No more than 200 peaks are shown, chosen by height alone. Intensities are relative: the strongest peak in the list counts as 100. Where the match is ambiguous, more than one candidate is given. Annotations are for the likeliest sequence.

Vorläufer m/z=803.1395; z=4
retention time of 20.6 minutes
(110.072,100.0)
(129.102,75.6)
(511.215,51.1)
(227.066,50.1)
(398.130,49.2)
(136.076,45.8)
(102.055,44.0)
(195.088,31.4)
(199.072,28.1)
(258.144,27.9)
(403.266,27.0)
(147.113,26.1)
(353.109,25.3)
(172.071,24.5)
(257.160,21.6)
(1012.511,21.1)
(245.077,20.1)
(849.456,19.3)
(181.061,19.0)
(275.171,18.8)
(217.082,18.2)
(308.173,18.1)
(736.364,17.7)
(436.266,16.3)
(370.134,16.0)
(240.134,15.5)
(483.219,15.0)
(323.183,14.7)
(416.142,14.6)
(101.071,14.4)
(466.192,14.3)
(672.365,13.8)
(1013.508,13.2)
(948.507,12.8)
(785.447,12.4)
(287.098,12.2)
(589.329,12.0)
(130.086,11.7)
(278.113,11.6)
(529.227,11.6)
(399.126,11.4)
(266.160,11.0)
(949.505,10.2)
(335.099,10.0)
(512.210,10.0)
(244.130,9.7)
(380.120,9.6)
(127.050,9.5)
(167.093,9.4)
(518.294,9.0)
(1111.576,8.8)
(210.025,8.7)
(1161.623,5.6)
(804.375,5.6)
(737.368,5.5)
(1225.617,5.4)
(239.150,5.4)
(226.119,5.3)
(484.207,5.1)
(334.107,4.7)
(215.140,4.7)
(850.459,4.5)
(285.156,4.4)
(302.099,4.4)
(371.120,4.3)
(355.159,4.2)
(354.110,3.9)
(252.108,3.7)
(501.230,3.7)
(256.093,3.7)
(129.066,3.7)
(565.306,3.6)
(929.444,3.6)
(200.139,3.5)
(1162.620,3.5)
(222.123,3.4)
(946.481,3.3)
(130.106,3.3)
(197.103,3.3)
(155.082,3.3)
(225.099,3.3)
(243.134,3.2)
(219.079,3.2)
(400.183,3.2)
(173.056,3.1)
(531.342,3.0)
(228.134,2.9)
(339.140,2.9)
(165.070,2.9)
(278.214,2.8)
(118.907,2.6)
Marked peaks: y1 = 147.11; y2 = 275.17; y3 = 403.27; y4 = 518.29; y5 = 589.33; y6 = 736.36; y7 = 849.46; y8 = 1012.51; y9 = 1111.58; y10 = 1225.62; b2 = 245.08; b3 = 302.10; b4 = 416.14; b5 = 529.23; y1-H2O = 129.10; y1-NH3 = 130.09; y2-H2O = 257.16; y2-NH3 = 258.14; y6-CH4SO = 672.37; y7-CH4SO = 785.45; y10-CH4SO = 1161.62; b2-H2O = 227.07; b4-H2O = 398.13; b5-H2O = 511.22; b9-H2O = 946.48; a1 = 102.06; a2 = 217.08; a5 = 501.23; GH-CO internal = 167.09; GN internal = 172.07; DG internal = 173.06; GH internal = 195.09; SH-CO internal = 197.10; NI-CO internal = 200.14; LE-CO internal = 215.14; M[+15.9949]A internal = 219.08; SH internal = 225.10; NI internal = 228.13; LE internal = 243.13; DK internal = 244.13; HN internal = 252.11; HK internal = 266.16; YN internal = 278.11; GNI internal = 285.16; DGN internal = 287.10; LGH internal = 308.17; GHK internal = 323.18; M[+15.9949]AD internal = 334.11; NSH internal = 339.14; DGNI internal = 400.18; LGHK internal = 436.27; Imm-Q = 101.07; Imm-H = 110.07; Imm-Y = 136.08; y1-H2O isotope = 130.11; y6 isotope = 737.37; y7 isotope = 850.46; y8 isotope = 1013.51; y10-CH4SO isotope = 1162.62
Candidate: EDGNILGHKLEYNYNSHNVYIM[+15.9949]ADKQK, firm, 99%
PTMs: oxidation on M22
Chemical formula: C140H213N39O46S
Monoisotopic mass: 3208.5248 Da
Backbone bonds with an ion: 14 of 26
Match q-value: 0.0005
Protein's organism: Aequorea victoria
Precursor neutral mass: 3208.529 Da

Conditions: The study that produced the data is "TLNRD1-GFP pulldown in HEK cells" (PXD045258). The material is from Homo sapiens. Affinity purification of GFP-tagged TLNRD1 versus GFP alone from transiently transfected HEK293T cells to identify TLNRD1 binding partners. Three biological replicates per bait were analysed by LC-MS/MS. Conditions of this sample: strain: HEK293T; material: cell lysate; genotype: transient expression of GFP; treatment: GFP bait (control); medium: DMEM with 10% fetal bovine serum; extract: GFP-Trap pulldown. The proteins were cleaved with trypsin. Recorded with HCD fragmentation (instrument: Orbitrap Fusion Lumos).